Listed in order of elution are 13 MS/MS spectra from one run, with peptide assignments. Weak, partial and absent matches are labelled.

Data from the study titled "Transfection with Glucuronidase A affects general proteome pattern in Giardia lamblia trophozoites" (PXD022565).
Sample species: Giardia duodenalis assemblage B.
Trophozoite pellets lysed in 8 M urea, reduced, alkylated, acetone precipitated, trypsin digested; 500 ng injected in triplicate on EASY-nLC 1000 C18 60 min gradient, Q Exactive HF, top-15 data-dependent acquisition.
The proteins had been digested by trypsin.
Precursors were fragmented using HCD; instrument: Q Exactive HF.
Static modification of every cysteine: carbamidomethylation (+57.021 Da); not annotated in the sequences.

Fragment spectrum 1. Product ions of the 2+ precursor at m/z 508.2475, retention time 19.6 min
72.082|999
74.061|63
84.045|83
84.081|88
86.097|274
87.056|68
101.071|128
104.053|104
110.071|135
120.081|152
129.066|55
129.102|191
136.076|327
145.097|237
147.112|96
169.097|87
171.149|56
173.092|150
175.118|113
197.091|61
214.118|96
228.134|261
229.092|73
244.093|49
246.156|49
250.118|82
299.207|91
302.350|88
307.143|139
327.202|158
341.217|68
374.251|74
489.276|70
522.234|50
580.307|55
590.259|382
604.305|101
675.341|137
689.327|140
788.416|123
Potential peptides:
#1 TAMMYAAQK with an M+1 precursor (tentative, 40%)
Interpreted peaks:
- immonium Y, 136.076
- a2+, 145.097
- y1-H2O+, 129.102
- b2+, 173.092
- immonium Q, 101.071
- immonium M, 104.053
- y1+, 147.112
- immonium K-NH3, 84.081
- immonium Q-NH3, 84.045
- a1+, 74.061
- y5+, 580.307

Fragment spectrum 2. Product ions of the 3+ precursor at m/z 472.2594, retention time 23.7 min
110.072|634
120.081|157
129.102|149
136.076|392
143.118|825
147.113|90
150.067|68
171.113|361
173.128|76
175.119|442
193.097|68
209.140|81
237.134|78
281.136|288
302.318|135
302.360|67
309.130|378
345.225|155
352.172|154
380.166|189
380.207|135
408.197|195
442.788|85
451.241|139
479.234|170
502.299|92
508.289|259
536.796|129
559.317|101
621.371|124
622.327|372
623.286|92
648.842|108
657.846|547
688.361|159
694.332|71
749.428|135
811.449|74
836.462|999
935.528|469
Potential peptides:
#1 VAGGGHVSQIYAVR with an M+1 precursor (confident, 99%)
Species: Giardia duodenalis
Interpreted peaks:
- y7+, 836.462
- a2+, 143.118
- immonium H, 110.072
- y13++, 657.846
- y8+, 935.528
- y1+, 175.119
- immonium Y, 136.076
- GGGH internal, 309.130
- y12++, 622.327
- b2+, 171.113
- y4+, 508.289
- b6+, 479.234
- y3+, 345.225
- a6+, 451.241
- y6+, 749.428
- y9++, 536.796
- y5+, 621.371
- y13-H2O++, 648.842
- HV-CO internal, 209.140
- HV internal, 237.134

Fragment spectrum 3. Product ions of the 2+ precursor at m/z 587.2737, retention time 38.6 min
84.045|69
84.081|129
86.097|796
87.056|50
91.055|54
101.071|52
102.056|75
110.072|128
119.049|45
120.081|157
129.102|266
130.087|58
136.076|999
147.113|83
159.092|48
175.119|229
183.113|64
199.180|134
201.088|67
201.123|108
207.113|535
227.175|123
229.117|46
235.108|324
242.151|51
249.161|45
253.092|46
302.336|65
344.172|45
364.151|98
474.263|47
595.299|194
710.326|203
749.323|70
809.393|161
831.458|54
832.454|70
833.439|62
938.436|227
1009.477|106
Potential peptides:
#1 YAEVDSFWR with an M+1 precursor (confident, 99%)
Species: Giardia duodenalis
Interpreted peaks:
- immonium Y, 136.076
- a2+, 207.113
- b2+, 235.108
- y1+, 175.119
- y7+, 938.436
- y5+, 710.326
- y4+, 595.299
- y6+, 809.393
- immonium F, 120.081
- EV-CO internal, 201.123
- y8+, 1009.477
- b3+, 364.151
- immonium E, 102.056
- immonium E-H2O, 84.045
- AE internal, 201.088
- immonium W, 159.092
- EV internal, 229.117
- y2-NH3+, 344.172

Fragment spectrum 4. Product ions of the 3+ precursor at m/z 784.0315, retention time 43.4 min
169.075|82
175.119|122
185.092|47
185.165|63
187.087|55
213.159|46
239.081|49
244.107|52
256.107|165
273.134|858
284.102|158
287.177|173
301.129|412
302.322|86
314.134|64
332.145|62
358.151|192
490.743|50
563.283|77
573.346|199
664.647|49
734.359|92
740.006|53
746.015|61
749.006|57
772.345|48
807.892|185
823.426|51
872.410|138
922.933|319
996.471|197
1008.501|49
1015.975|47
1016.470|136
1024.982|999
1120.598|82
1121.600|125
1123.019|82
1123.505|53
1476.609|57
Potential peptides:
#1 NWGFTEFTKEEYEDLRER with an M+1 precursor (confident, 99%)
Species: Giardia duodenalis
Interpreted peaks:
- y16++, 1024.982
- a2+, 273.134
- b2+, 301.129
- y14++, 922.933
- y4+, 573.346
- y15++, 996.471
- b3+, 358.151
- y12++, 807.892
- y4++, 287.177
- b2-NH3+, 284.102
- y13++, 872.410
- y16-NH3++, 1016.470
- y1+, 175.119
- y11++, 734.359
- WG internal, 244.107
- y7++, 490.743
- y15+++, 664.647
- y16-H2O++, 1015.975

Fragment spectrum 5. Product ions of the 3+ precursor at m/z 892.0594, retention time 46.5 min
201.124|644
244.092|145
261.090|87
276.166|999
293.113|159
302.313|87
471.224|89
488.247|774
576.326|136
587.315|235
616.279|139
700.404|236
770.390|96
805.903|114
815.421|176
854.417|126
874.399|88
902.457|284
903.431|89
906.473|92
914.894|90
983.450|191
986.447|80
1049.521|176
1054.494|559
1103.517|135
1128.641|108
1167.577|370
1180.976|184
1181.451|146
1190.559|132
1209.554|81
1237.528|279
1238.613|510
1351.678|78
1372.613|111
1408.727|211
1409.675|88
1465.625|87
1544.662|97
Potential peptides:
#1 TVLSDNSEHFGDYCFSDLVPDTR (confident, 99%)
Precursor error: -3.3 ppm; Species: Giardia duodenalis
Interpreted peaks:
- y2+, 276.166
- y4+, 488.247
- b2+, 201.124
- y8+, 902.457
- y21++, 1237.528
- y6+, 700.404
- y5+, 587.315
- b9+, 983.450
- y20++, 1180.976
- y7+, 815.421
- y9+, 1049.521
- y11+, 1372.613
- y13+, 1544.662
- y15++, 914.894
- y4-NH3+, 471.224
- b13+, 1465.625
- y10+, 1209.554

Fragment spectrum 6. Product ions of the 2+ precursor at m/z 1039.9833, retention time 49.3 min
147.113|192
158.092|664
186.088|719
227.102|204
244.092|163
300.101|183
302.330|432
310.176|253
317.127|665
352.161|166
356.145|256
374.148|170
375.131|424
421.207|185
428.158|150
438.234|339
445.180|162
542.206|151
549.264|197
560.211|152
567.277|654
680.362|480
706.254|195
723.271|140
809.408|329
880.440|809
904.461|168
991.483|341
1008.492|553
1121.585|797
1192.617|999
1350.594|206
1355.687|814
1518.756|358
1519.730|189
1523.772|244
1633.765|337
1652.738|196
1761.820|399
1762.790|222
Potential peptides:
#1 NAMGADYYALQAEIEQYK with an M+1 precursor (confident, 99%)
Interpreted peaks:
- y10+, 1192.617
- y11+, 1355.687
- y7+, 880.440
- y9+, 1121.585
- b2+, 186.088
- b3+, 317.127
- a2+, 158.092
- y4+, 567.277
- y8+, 1008.492
- y5+, 680.362
- MGAD internal, 375.131
- y15+, 1761.820
- y12+, 1518.756
- y8-NH3+, 991.483
- y3+, 438.234
- y13+, 1633.765
- y6+, 809.408
- b4-H2O+, 356.145
- y2+, 310.176
- y4-H2O+, 549.264
- b7-NH3+, 706.254
- y1+, 147.113
- y3-NH3+, 421.207
- b3-NH3+, 300.101
- b4+, 374.148
- GAD internal, 244.092
- b5+, 445.180
- b6+, 560.211
- b6-H2O+, 542.206
- b5-NH3+, 428.158
- b7+, 723.271

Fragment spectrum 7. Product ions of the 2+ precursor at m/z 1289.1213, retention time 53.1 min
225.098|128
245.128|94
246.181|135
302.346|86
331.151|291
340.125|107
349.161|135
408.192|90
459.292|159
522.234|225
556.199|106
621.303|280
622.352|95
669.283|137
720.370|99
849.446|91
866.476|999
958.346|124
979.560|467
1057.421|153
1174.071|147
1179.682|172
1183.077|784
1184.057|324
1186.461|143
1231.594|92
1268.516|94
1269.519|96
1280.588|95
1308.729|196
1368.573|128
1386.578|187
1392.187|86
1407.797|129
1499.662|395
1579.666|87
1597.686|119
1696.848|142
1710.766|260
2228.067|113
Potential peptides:
#1 NPHSDSELCEVETVLPFYNVVK with an M+1 precursor (confident, 99%)
Interpreted peaks:
- y7+, 866.476
- y20++, 1183.077
- y8+, 979.560
- b3-H2O+, 331.151
- PFYNV internal, 621.303
- b15+, 1710.766
- PFYN internal, 522.234
- y11+, 1308.729
- y10+, 1179.682
- y4+, 459.292
- y20-H2O++, 1174.071
- y14+, 1696.848
- b3+, 349.161
- y2+, 246.181
- y12+, 1407.797
- HS internal, 225.098
- b14+, 1597.686
- y19+, 2228.067
- HSD internal, 340.125
- PFYNVV internal, 720.370
- b11+ isotope, 1269.519
- y5+, 622.352
- b11+, 1268.516
- PF internal, 245.128
- y21++, 1231.594
- y7-NH3+, 849.446
- PFY internal, 408.192
- b14-H2O+, 1579.666

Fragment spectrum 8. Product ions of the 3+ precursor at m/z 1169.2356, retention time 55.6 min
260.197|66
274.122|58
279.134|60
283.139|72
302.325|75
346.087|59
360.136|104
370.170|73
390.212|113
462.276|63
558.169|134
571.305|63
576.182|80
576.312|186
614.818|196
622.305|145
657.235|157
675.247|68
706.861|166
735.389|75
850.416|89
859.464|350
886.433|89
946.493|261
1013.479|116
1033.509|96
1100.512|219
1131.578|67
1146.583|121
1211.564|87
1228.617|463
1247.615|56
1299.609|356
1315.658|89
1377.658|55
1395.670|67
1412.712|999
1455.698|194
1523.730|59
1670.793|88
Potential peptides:
#1 VKDDIWEFLTEGSVICAQ(+0.98)PSPGQSPSVSVTNR with an M+1 precursor (tentative, 60%)
#2 VKDDIWEFLTEGSVICAQPSPGQSPSVSVTNR with an M+2 precursor (doubtful, 30%)
Interpreted peaks (top candidate):
- y14+, 1412.712
- y12+, 1228.617
- y8+, 859.464
- y9+, 946.493
- y12++, 614.818
- y5+, 576.312
- y14++, 706.861
- b9+, 1146.583
- y3+, 390.212
- b8+, 1033.509
- b7+, 886.433
- y13+, 1315.658
- SPGQ internal, 370.170
- PGQ internal, 283.139
- y14-NH3+, 1395.670
- y11+, 1131.578
- b5+, 571.305
- y15-H2O+, 1523.730
- IC internal, 274.122
- b10+, 1247.615

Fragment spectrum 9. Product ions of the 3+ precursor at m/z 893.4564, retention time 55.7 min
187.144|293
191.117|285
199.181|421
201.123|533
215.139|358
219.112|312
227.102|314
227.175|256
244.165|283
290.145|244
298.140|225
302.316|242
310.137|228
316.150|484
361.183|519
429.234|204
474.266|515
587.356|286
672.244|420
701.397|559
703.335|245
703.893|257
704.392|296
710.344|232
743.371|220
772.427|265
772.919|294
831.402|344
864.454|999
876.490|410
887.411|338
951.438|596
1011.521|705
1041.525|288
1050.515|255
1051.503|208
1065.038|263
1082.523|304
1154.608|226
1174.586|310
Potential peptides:
#1 TIIDLEQSLDAINAQVSTSDADISR with an M+3 precursor (tentative, 60%)
Interpreted peaks:
- y9+, 951.438
- b2+, 215.139
- y22++, 1174.586
- a2+, 187.144
- y10+, 1050.515
- y20-H2O++, 1051.503

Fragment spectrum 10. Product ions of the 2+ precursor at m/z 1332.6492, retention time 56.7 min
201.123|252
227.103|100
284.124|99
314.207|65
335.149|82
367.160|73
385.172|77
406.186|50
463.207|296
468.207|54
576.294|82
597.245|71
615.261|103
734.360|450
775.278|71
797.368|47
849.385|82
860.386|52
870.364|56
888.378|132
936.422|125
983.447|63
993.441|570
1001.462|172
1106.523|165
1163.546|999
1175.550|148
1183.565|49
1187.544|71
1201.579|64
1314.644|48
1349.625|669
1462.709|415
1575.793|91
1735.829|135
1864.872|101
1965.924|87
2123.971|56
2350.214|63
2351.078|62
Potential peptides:
#1 SLLPEGTTECILWGLGSDGTIGACR with an M+1 precursor (confident, 99%)
Interpreted peaks:
- y12+, 1163.546
- y13+, 1349.625
- y10+, 993.441
- y7+, 734.360
- y14+, 1462.709
- y4+, 463.207
- b2+, 201.123
- y11+, 1106.523
- y22++, 1175.550
- y16+, 1735.829
- y9+, 936.422
- PEGTTE internal, 615.261
- y17+, 1864.872
- PE internal, 227.103
- PEG internal, 284.124
- y15+, 1575.793
- y18+, 1965.924
- y2+, 335.149
- y8+, 849.385
- y5+, 576.294
- PEGT internal, 385.172
- b3+, 314.207
- b11+, 1201.579
- y20+, 2123.971
- y3+, 406.186
- b11-H2O+, 1183.565

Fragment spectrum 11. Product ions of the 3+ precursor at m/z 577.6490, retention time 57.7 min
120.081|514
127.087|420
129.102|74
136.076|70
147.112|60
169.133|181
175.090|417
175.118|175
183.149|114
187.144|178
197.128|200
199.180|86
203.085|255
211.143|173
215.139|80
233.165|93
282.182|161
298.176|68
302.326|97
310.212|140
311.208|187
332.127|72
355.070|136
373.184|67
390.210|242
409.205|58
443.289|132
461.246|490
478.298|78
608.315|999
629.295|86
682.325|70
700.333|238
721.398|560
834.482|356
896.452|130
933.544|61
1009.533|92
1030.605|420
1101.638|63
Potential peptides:
#1 AMESPLAPVIIFATNR with an M+1 precursor (confident, 99%)
Interpreted peaks:
- y5+, 608.315
- y6+, 721.398
- immonium F, 120.081
- y4+, 461.246
- y9+, 1030.605
- a2+, 175.090
- y7+, 834.482
- b2+, 203.085
- y3+, 390.210
- b7+, 700.333
- PV internal, 197.128
- PV-CO internal, 169.133
- y1+, 175.118
- PL internal, 211.143
- PLA internal, 282.182
- PVI internal, 310.212
- b9+, 896.452
- PL-CO internal, 183.149
- b10+, 1009.533
- b6+, 629.295
- PLAPV internal, 478.298
- b3+, 332.127
- b7-H2O+, 682.325
- SPL internal, 298.176
- y3-NH3+, 373.184
- y10+, 1101.638
- y8+, 933.544

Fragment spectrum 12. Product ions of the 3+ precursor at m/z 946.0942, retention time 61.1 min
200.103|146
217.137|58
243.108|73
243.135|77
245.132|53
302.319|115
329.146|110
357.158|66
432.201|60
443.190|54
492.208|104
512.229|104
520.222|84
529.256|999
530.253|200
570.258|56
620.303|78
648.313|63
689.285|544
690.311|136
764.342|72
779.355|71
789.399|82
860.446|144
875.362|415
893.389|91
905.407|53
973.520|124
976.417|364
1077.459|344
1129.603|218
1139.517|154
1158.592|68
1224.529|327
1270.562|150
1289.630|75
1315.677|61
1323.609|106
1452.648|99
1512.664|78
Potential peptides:
#1 AQEYKPGMAYMIEVFTTWCPPCR with an M+1 precursor (confident, 99%)
Interpreted peaks:
- y4+, 529.256
- y5+, 689.285
- y6+, 875.362
- y7+, 976.417
- y8+, 1077.459
- y9+, 1224.529
- b10+, 1139.517
- b11+, 1270.562
- b2+, 200.103
- b3+, 329.146
- y10+, 1323.609
- b4+, 492.208
- y4-NH3+, 512.229
- y11+, 1452.648
- PGMAY internal, 520.222
- b5+, 620.303
- IE internal, 243.135
- PGMA internal, 357.158
- y3+, 432.201
- MI-CO internal, 217.137
- b10++, 570.258
- MI internal, 245.132
- b8+, 905.407

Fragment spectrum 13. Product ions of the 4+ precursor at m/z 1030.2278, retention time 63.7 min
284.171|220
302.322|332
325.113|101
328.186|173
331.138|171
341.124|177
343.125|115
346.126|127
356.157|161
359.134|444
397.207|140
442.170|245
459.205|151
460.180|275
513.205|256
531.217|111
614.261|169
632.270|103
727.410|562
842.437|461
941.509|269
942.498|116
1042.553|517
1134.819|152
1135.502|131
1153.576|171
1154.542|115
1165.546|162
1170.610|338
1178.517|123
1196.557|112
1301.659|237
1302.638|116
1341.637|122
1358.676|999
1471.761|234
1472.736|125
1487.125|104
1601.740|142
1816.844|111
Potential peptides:
#1 DGWTATMSAATNNHCDIIDLLTDEIGMQTVDGTTALHK with an M+1 precursor (tentative, 60%)
#2 DGWTATMSAATNN(+0.98)HCDIIDLLTDEIGMQTVDGTTALHK (doubtful, 15%)
#3 DGWTATMSAATN(+0.98)NHCDIIDLLTDEIGMQTVDGTTALHK (doubtful, 15%)
Interpreted peaks (top candidate):
- y13+, 1358.676
- y7+, 727.410
- y10+, 1042.553
- y8+, 842.437
- b3+, 359.134
- y11+, 1170.610
- b4+, 460.180
- y9+, 941.509
- b5-H2O+, 513.205
- b4-H2O+, 442.170
- y12+, 1301.659
- y14+, 1471.761
- y2+, 284.171
- b3-H2O+, 341.124
- a3+, 331.138
- y11-NH3+, 1153.576
- b6-H2O+, 614.261
- LTDE internal, 459.205
- TDE internal, 346.126
- y13-NH3+, 1341.637
- b5+, 531.217
- y17+, 1816.844
- b6+, 632.270